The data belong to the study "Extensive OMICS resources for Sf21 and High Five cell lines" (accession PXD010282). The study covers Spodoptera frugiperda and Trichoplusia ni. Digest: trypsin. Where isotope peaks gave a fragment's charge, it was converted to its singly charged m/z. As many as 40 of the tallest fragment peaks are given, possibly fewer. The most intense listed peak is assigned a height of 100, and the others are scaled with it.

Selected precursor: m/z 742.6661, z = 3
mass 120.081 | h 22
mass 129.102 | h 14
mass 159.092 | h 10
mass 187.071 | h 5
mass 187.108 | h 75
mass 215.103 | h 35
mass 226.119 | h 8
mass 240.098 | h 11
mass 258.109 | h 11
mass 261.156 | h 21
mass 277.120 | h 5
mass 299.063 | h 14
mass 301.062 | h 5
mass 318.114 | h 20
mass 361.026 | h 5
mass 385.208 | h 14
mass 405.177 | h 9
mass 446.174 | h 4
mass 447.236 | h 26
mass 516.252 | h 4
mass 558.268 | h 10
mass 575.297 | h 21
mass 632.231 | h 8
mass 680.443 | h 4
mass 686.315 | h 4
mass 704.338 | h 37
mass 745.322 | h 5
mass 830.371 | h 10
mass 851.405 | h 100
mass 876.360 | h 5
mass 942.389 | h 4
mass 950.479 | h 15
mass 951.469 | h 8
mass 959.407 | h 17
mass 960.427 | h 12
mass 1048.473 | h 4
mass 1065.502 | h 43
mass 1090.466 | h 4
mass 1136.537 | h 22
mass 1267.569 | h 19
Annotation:
* 851.405 = y6
* 187.108 = a2
* 1065.502 = y8
* 704.338 = y5
* 215.103 = b2
* 447.236 = y3
* 120.081 = immonium F
* 1136.537 = y9
* 261.156 = y2
* 575.297 = y4
* 318.114 = internal GME
* 1267.569 = y10
* 959.407 = b9
* 950.479 = y7
* 129.102 = y1-H2O
* 385.208 = b4
* 258.109 = internal EQ
* 240.098 = internal EQ-H2O
* 558.268 = y4-NH3
* 830.371 = b8
* 159.092 = immonium W
* 405.177 = internal FEQ
* 187.071 = internal GE
* 277.120 = internal FE
* 516.252 = b5
* 1090.466 = b10
* 446.174 = internal GMEQ
* 1048.473 = y8-NH3
* 942.389 = b9-NH3
Match: DVLGMEQGEMADVFEQWNK
Reliability: 99%
Competing matches: none in contention
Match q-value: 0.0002
Protein's organism: Trichoplusia ni